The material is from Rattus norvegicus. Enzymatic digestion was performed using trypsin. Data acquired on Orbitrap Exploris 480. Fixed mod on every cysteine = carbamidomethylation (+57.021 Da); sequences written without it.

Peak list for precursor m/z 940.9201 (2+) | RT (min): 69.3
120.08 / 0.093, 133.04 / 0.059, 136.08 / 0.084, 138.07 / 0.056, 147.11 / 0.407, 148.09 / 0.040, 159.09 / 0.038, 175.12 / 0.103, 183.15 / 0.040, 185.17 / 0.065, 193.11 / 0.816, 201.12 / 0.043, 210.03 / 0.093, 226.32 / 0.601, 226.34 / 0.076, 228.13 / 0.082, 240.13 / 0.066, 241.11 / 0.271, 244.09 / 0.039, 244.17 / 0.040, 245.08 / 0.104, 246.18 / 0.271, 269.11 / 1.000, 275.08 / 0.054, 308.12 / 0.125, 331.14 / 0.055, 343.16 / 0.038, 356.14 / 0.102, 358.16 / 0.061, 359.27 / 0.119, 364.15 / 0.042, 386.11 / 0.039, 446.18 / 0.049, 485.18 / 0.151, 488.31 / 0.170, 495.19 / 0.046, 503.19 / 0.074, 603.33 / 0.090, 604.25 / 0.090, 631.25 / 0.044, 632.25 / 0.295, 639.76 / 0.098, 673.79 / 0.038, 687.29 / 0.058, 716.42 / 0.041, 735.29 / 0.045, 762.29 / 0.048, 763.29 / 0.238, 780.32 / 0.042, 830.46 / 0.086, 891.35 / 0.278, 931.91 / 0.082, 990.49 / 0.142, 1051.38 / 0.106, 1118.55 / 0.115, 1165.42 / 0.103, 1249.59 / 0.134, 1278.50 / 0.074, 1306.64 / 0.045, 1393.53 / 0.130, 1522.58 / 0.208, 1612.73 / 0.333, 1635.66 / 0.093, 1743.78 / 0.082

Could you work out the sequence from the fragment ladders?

Precursor m/z = 940.9201, charge = 2+, neutral mass = 1879.826 Da.

y-ion series, C-terminus onward, starting at 19.018 (water plus a proton):
y1 147.11: +128.09 = K
y2 246.18: +99.07 = V
y3 359.27: +113.09 = L/I
y4 488.31: +129.04 = E
y5 603.33: +115.02 = D
y6 716.42: +113.09 = L/I
y7 830.46: +114.04 = N
y8 990.49: +160.03 = C(+57.02)
y9 1118.55: +128.06 = Q
y10 1249.59: +131.04 = M
y? 1612.73: +363.14 = unidentified residues
y? 1743.78: +131.05 = M
Delta (MH+ - last y): 137.05 = H

The b-ion series, read from the N-terminus, with a start of 1.007 (one proton):
b2 269.11: +268.10 = a gap that could be H + M
b3 356.14: +87.03 = S
b4 485.18: +129.04 = E
b5 632.25: +147.07 = F
b6 763.29: +131.04 = M
b7 891.35: +128.06 = Q
b8 1051.38: +160.03 = C(+57.02)
b9 1165.42: +114.04 = N
b10 1278.50: +113.08 = L/I
b11 1393.53: +115.03 = D
b12 1522.58: +129.05 = E
b13 1635.66: +113.08 = L/I
What remains between the final b ion and the whole peptide (MH+, less water)? 227.16 = a gap that could be K + V

This spectrum was matched to HMSEFMQCNLDELVK, which has a computed mass of 1879.827 Da. These steps cannot tell L from I.

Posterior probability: 0.99
Fragment matches: y1+ (147.11); y2+ (246.18); y3+ (359.27); y4+ (488.31); y5+ (603.33); y6+ (716.42); y7+ (830.46); y8+ (990.49); y9+ (1118.55); y10+ (1249.59); y13+ (1612.73); y14+ (1743.78); b2+ (269.11); b3+ (356.14); b4+ (485.18); b5+ (632.25); b6+ (763.29); b7+ (891.35); b7++ (446.18); b8+ (1051.38); b9+ (1165.42); b10+ (1278.50); b10++ (639.76); b11+ (1393.53); b12+ (1522.58); b13+ (1635.66); a2+ (241.11); a5+ (604.25); a6+ (735.29); precursor-H2O++ (931.91); internal-NL (228.13); internal-DE (245.08); internal-CN (275.08); internal-NLD (343.16); internal-LDE (358.16); internal-SEF (364.15); internal-MSEF (495.19); internal-CNLD (503.19); Imm-F (120.08); Imm-C(cam) (133.04)